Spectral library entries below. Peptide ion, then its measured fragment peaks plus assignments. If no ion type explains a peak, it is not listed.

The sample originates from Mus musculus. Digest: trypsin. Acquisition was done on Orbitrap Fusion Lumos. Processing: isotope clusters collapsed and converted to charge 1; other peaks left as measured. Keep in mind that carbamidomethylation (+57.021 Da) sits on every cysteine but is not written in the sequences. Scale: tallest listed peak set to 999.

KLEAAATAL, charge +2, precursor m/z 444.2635
132.102 = 999 y1+; 185.128 = 319 y2-H2O+; 203.139 = 578 y2+; 442.268 = 212 b4+; 513.305 = 604 b5+; 584.342 = 465 b6+; 667.378 = 698 b7-H2O+; 685.392 = 265 b7+; 756.420 = 206 b8+
How sure: firm

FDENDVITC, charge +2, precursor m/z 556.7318
120.081 = 453 Imm-F; 133.043 = 134 Imm-C(cam); 179.048 = 999 y1+; 235.108 = 63 a2+; 262.086 = 115 y2-H2O+; 263.103 = 112 b2+; 280.097 = 869 y2+; 329.148 = 95 int. NDV; 341.109 = 89 int. DEN-H2O; 359.121 = 120 int. DEN;
375.171 = 65 y3-H2O+; 392.148 = 92 b3+; 474.149 = 189 int. DEND; 604.191 = 43 b5-NH3+; 621.218 = 189 b5+; 692.293 = 55 a6+; 720.281 = 51 b6+
How sure: firm